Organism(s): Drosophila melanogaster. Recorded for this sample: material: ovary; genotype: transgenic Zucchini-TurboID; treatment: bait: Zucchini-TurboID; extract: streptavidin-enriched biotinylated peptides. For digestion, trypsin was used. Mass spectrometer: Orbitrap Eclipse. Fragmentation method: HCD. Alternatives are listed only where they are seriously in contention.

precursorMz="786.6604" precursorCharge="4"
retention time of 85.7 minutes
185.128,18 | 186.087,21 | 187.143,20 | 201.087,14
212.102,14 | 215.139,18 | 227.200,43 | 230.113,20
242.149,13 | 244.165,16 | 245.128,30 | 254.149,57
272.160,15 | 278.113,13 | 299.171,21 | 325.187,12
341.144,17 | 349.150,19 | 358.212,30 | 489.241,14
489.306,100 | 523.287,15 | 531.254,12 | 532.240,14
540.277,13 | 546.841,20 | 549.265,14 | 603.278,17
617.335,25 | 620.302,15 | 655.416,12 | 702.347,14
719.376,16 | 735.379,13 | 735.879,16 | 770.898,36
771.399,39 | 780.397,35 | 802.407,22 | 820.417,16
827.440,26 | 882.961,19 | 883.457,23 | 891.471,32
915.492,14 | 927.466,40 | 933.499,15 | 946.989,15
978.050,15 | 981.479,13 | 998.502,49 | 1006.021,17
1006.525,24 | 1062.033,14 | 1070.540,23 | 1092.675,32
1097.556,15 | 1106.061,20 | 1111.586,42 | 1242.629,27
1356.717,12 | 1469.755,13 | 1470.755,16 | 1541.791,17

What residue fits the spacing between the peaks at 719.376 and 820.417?
The distance between the peaks is 101.041, which fits the residue mass of threonine (T), 101.048.

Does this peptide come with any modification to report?
No modifications to list.

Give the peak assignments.
mz,ion
489.241,y4
617.335,y5
780.397,y6
927.466,y7
998.502,y8
1111.586,y9
1242.629,y10
1469.755,y12
735.379,y12^2
770.898,y13^2
827.440,y14^2
891.471,y15^2
1006.021,y17^2
1070.540,y18^2
1106.061,y19^2
272.160,b3
549.265,b5
620.302,b6
719.376,b7
820.417,b8
933.499,b9
981.479,y8-NH3
882.961,y15-NH3^2
946.989,y16-NH3^2
1062.033,y18-NH3^2
1097.556,y19-NH3^2
254.149,b3-H2O
531.254,b5-H2O
532.240,b5-NH3
603.278,b6-NH3
702.347,b7-NH3
802.407,b8-H2O
915.492,b9-H2O
244.165,a3
185.128,LA internal
186.087,NA internal
187.143,TL-CO internal
201.087,AE internal
212.102,TQ-H2O internal
215.139,TL internal
230.113,TQ internal
242.149,QL internal
278.113,YN internal
299.171,LAN internal
349.150,YNA internal
358.212,LML internal
735.879,y12^2 iso1
771.399,y13^2 iso1
883.457,y15-NH3^2 iso1
1006.525,y17^2 iso1
1470.755,y12 iso1

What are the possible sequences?
1) ASLYNAVTLAETQQLANLMLAFYKNNKN, near certain

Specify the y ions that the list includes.
y4, y5, y6, y7, y8, y9, y10, y12, y13, y14, y15, y17, y18 and y19.

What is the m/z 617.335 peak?
The peak at m/z 617.335 belongs to y5, i.e. the last 5 residues (KNNKN), charge 1+.